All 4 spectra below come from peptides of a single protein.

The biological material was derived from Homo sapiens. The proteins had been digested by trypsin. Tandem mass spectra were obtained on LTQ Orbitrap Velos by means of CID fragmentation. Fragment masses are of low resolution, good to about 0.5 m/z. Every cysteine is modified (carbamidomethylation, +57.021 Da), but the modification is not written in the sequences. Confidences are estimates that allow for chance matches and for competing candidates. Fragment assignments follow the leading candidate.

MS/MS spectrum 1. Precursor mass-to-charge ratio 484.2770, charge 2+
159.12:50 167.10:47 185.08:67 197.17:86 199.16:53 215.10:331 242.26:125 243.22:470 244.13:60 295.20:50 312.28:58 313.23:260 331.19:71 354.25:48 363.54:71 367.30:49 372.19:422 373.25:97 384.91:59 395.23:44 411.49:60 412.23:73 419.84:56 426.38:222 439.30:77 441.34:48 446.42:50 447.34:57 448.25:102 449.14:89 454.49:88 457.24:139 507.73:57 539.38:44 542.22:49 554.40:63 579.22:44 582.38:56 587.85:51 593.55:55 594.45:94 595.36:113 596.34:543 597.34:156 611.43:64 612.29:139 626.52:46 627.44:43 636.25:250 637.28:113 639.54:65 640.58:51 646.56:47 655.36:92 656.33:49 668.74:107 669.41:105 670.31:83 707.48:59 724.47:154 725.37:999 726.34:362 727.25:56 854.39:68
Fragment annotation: 185.08 -> y1; 242.26 -> y2; 313.23 -> y3; 426.38 -> y4; 596.34 -> y6; 725.37 -> y7; 854.39 -> y8; 243.22 -> b2; 372.19 -> b3; 542.22 -> b5; 655.36 -> b6; 167.10 -> y1-H2O; 295.20 -> y3-H2O; 707.48 -> y7-H2O; 215.10 -> a2; 457.24 -> a4; 373.25 -> b3+i; 597.34 -> y6+i; 656.33 -> b6+i
Top candidate: LEELGLAGR(+10.01)
ID confidence: 98%

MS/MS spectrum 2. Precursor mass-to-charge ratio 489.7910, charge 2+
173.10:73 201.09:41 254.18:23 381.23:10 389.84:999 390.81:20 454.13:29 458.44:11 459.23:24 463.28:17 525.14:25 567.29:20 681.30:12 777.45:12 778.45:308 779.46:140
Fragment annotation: 254.18 -> y2; 454.13 -> y4; 778.45 -> y7; 389.84 -> y7^2; 201.09 -> b2; 525.14 -> b5; 173.10 -> a2; 779.46 -> y7+i
Top candidate: SIPNLAEVK(+8.01)
ID confidence: 99%

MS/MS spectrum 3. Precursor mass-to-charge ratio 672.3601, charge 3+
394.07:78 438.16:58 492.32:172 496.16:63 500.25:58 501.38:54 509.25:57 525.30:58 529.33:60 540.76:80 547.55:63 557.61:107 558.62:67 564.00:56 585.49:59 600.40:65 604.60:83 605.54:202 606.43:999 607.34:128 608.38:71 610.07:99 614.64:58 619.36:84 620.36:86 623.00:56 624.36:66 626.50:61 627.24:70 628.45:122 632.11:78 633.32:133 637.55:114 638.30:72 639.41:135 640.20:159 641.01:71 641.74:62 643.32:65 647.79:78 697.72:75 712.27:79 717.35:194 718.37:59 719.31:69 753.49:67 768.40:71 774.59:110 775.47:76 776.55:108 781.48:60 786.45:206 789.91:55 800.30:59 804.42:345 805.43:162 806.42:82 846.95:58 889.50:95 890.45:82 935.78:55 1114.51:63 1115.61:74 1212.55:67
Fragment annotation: 600.40 -> y5; 774.59 -> y7; 889.50 -> y8; 509.25 -> y9^2; 606.43 -> y11^2; 492.32 -> b4; 717.35 -> b6; 804.42 -> b7; 786.45 -> b7-H2O; 718.37 -> b6+i; 805.43 -> b7+i
Top candidate: SR(+6.02)QNPQSPPQDSSVTSK(+4.03)R(+6.02)
ID confidence: 99%

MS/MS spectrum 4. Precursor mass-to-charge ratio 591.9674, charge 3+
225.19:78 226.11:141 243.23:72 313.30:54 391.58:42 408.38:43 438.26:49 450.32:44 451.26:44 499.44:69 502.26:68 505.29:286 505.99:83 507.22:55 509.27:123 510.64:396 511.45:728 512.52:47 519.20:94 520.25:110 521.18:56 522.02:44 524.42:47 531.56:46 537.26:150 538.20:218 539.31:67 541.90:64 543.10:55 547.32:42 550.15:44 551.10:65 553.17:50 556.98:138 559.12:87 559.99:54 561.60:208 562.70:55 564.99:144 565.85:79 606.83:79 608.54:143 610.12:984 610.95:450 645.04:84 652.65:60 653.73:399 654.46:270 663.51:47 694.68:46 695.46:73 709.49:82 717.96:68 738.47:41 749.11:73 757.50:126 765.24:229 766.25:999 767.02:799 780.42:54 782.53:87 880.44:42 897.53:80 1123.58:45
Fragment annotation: 408.38 -> y3; 509.27 -> y4; 608.54 -> y5; 695.46 -> y6; 782.53 -> y7; 897.53 -> y8; 610.12 -> y11^2; 653.73 -> y12^2; 717.96 -> y13^2; 766.25 -> y14^2; 511.45 -> y14^3; 243.23 -> b2; 645.04 -> y12-H2O^2; 757.50 -> y14-H2O^2; 225.19 -> b2-H2O; 226.11 -> b2-NH3; 450.32 -> b4-H2O; 537.26 -> b5-H2O; 538.20 -> b5-NH3; 539.31 -> b5-NH3+i
Top candidate: QNPQSPPQDSSVTSK(+8.01)R(+10.01)
ID confidence: 99%

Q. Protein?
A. Protein deacetylase HDAC6 (HDAC6, Q9UBN7).

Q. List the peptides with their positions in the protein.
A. SRQNPQSPPQDSSVTSKR (16-33), QNPQSPPQDSSVTSKR (18-33), SIPNLAEVK (43-51), LEELGLAGR (514-522).

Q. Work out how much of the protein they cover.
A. Coverage: 36 of 1215 residues, 3%.